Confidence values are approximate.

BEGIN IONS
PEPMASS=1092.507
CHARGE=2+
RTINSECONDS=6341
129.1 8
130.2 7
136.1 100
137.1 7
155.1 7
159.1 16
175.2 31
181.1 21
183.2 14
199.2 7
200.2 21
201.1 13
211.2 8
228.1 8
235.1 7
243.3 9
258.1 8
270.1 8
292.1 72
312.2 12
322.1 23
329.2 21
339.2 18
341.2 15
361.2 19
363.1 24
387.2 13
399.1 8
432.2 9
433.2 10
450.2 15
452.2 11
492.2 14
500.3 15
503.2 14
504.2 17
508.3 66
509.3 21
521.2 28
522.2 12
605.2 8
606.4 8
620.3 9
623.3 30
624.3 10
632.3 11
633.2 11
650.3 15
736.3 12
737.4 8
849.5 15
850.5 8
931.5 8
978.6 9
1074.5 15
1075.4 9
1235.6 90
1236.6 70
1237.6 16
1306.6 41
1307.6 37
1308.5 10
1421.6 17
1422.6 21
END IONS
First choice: SAYQAEIDAPC[Carbamidomethyl]ELIDFWR
How sure: 0.99
Other possibilities: n/a
Elemental formula: C98H142N24O31S | Theoretical neutral mass: 2182.9994 Da | Matched intensity: 60% | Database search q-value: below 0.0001 | From protein: L-glutamate gamma-semialdehyde dehydrogenase (rocA, I7GET1) | Location: 133-150 | Protein's organism: Mycolicibacterium smegmatis | Neutral mass: 2182.999 Da | Order not fixed by the main ion series: S1-Y3, P10-C11
Labelled peaks: 136.1 = immonium Y, 175.2 = y1, 322.1 = b3, 361.2 = y2, 432.2 = b4-18, 433.2 = b4-17, 450.2 = b4, 503.2 = b5-18, 504.2 = b5-17, 508.3 = y3, 509.3 = y3+i, 521.2 = b5, 522.2 = b5+i, 605.2 = y4-18, 623.3 = y4, 624.3 = y4+i, 632.3 = b6-18, 650.3 = b6, 736.3 = y5, 849.5 = y6, 850.5 = y6+i, 931.5 = b9-18, 978.6 = y7, 1235.6 = y9, 1236.6 = y9+i, 1306.6 = y10, 1307.6 = y10+i, 1421.6 = y11

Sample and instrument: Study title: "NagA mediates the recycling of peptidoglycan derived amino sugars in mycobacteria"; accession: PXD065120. Sample source (organism): Mycolicibacterium smegmatis. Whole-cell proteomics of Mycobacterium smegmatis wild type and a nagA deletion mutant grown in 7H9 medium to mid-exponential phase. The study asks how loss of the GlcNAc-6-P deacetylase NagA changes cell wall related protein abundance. Proteins were digested with trypsin. Mass spectrometer used: Orbitrap Fusion. Expect fragment mass errors of up to 0.5 m/z.